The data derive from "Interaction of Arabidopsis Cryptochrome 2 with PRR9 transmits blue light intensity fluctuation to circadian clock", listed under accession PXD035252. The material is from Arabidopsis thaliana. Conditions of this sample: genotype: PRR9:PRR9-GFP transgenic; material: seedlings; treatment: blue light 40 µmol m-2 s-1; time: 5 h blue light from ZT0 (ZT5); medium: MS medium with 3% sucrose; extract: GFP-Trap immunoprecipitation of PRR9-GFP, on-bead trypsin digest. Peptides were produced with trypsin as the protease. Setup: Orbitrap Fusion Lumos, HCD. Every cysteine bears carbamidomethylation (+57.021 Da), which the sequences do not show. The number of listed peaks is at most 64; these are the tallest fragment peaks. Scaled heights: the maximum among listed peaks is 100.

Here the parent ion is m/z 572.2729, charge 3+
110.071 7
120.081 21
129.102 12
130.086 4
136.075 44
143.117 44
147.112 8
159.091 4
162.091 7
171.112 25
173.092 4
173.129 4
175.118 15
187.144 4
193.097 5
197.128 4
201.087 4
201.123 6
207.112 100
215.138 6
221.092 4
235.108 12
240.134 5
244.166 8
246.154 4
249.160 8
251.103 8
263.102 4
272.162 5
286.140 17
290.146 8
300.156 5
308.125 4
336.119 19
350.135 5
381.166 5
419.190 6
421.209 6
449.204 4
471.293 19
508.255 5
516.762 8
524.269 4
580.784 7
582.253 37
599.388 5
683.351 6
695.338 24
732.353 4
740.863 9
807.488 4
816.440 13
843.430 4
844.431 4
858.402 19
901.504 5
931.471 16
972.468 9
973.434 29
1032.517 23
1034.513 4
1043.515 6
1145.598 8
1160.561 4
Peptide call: SFDGYLTDGCKPNLK
Probability: 0.99
Alternative assignments: none found
Modified residues: only the fixed ones | Chemical formula: C75H115N19O25S | Mass error: -3.7 ppm | Measured neutral mass: 1713.797 Da | Residues whose order the peaks leave open: S1-F2, G4-Y5, G9-C10, P12-L14
Fragment matches:
  147.112 y1
  471.293 y4
  599.388 y5
  816.440 y7
  931.471 y8
  1032.517 y9
  516.762 y9^2
  1145.598 y10
  683.351 y12^2
  740.863 y13^2
  235.108 b2
  350.135 b3
  129.102 y1-H2O
  130.086 y1-NH3
  732.353 y13-NH3^2
  207.112 a2
  187.144 int. LT-CO
  193.097 int. GY-CO
  197.128 int. LT-H2O
  215.138 int. LT
  221.092 int. GY
  263.102 int. FD
  336.119 int. DGY
  120.081 immonium F
  136.075 immonium Y
Likely also present: GLDYIYEDR/2 at m/z 572.27, with b2 171.112, y1 175.118, b3 286.140, y2 290.146, y3 419.190, b4 449.204, y4 582.253, y5 695.338, y6 858.402, y7 973.434